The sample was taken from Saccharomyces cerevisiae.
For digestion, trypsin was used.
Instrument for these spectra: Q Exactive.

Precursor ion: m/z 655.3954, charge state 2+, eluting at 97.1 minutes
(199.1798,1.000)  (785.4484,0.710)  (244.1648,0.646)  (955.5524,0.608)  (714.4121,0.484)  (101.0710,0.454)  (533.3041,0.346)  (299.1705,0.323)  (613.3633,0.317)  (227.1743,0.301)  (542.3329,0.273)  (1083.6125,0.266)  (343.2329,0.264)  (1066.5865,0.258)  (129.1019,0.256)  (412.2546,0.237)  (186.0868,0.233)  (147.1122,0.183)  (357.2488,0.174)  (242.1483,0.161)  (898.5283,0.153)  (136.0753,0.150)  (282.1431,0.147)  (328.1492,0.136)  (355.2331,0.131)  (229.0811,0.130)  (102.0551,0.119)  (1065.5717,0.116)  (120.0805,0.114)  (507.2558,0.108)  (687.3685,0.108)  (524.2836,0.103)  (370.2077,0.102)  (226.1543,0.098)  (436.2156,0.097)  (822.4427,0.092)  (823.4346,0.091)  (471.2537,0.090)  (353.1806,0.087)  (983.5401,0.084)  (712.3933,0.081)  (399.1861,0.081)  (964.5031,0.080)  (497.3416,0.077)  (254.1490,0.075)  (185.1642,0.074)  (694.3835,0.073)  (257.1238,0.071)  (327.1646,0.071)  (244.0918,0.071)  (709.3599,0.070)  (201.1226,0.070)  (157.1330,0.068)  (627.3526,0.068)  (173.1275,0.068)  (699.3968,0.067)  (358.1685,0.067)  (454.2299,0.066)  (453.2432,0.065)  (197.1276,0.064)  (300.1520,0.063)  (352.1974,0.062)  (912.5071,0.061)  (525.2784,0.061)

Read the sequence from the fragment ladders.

The 2+ precursor at m/z 655.3954 corresponds to a neutral mass of 1308.776 Da.

Stepping through the y ions from the C-terminus, beginning from water plus a proton (19.018):
y1 147.1122: +128.0944 = K
y2 244.1648: +97.0526 = P
y3 357.2488: +113.0840 = L/I
y5 542.3329: +185.0841 = possibly A + N, or G + Q (order not shown)
y6 613.3633: +71.0304 = A
y7 714.4121: +101.0488 = T
y8 785.4484: +71.0363 = A
y9 898.5283: +113.0799 = L/I
y10 955.5524: +57.0241 = G
y11 1083.6125: +128.0601 = Q
MH+ exceeds the last y ion by 226.17, corresponding to a gap consistent with L/I + L/I

b series, N-terminal end first, starting from the mass of a proton (1.007):
b2 227.1743: +226.1670 = a gap consistent with L/I + L/I
b3 355.2331: +128.0588 = Q
b4 412.2546: +57.0215 = G

Sequence with mass gaps: [gap 226.1670]QGLATA[gap 185.0841]LPK. I and L are not distinguished.

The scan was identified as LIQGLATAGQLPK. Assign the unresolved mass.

226.1670 Da is LI, whose residues add up to 226.168.
185.0841 Da is GQ, whose residues add up to 185.080.
The whole peptide comes to 1308.777 Da, against 1308.776 measured.

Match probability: 99%
Peak identities: 101.07 imm(Q), 129.10 y(1)-H2O, 147.11 y(1), 186.09 QG internal, 199.18 a(2), 226.15 y(2)-H2O, 227.17 b(2), 242.15 IQ internal, 244.16 y(2), 257.12 AGQ internal, 299.17 IQG internal, 355.23 b(3), 357.25 y(3), 358.17 TAGQ internal, 370.21 QGLA internal, 412.25 b(4), 533.30 y(11)-H2O^2, 542.33 y(5), 613.36 y(6), 714.41 y(7), 785.45 y(8), 898.53 y(9), 955.55 y(10), 1066.59 y(11)-NH3, 1083.61 y(11)